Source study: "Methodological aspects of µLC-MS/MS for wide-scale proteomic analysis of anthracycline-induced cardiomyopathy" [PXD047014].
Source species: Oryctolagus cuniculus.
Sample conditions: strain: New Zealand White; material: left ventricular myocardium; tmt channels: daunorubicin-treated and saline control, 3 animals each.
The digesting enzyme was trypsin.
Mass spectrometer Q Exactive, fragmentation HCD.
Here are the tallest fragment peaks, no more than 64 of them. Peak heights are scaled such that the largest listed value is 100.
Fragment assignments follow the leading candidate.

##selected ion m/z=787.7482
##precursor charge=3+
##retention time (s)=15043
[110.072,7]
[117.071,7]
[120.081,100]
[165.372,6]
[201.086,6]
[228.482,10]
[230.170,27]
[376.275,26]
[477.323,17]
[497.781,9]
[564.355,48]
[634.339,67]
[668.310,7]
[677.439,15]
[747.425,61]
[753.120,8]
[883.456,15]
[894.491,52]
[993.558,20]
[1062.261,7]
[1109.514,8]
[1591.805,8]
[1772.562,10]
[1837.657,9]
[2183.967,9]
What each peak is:
mz,ion
376.275,y1
477.323,y2
564.355,y3
677.439,y4
883.456,y6
634.339,b4
747.425,b5
894.491,b6
993.558,b7
1109.514,y8-H2O
201.086,int. AE
120.081,F immonium
230.170,cleaved tag
Candidate: [+229.1629]-AAFDIFVLGAEDGC[+45.9877]ISTK[+229.1629]
Reliability: high, 99%
Mods: a TMT 6/10/11-plex tag on the N-terminus, methylthio (MMTS) blocking on C14 and a TMT 6/10/11-plex tag on K18
Molecular formula: C100[13C]8H171N21[15N]2O31S2
Explained intensity: 83%
Cleavages seen: 9 of 17
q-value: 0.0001
Protein: Troponin C, slow skeletal and cardiac muscles (TNNC1, P02591)
Position in protein: 22-39
Species: Oryctolagus cuniculus
Stretches of unproven order: A1-D4, L8-D12, G13-C14